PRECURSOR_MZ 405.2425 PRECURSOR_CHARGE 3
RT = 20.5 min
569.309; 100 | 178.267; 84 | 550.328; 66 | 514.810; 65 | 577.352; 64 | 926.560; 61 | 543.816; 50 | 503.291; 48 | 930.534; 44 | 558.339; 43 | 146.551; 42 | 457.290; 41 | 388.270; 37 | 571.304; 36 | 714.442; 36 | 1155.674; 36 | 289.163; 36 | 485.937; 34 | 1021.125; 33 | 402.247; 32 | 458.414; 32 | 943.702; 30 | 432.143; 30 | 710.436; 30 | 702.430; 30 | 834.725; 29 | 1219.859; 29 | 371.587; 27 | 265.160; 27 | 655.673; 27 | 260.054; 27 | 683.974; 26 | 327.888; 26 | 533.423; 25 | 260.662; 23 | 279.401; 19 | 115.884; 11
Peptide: DRLRRKADAL
Confidence: confident
Other contenders: none close
Chemical formula: C50H92N20O15; Calculated monoisotopic mass: 1212.7051 Da; Precursor mass error: +0.5 ppm; Share of listed intensity explained: 26%; Cleavages seen: 7 of 9; From protein: DnaJ homolog subfamily B member 14 (DNAJB14, Q8TBM8); Taxon: Homo sapiens
Fragment assignments:
| m/z | ion |
|---|---|
| 289.163 | c2 |
| 402.247 | c3 |
| 457.290 | c7++ |
| 514.810 | c8++ |
| 550.328 | c9++ |
| 558.339 | c4 |
| 714.442 | c5 |
| 926.560 | z8 |

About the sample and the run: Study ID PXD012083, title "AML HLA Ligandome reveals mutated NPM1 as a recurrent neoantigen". Taxon: Homo sapiens. Sample details: clinical group: acute myeloid leukemia; extract: HLA-bound peptides (immunoprecipitation). The peptides under study were measured in the absence of a protease digestion step. Fragmentation technique: EThcD.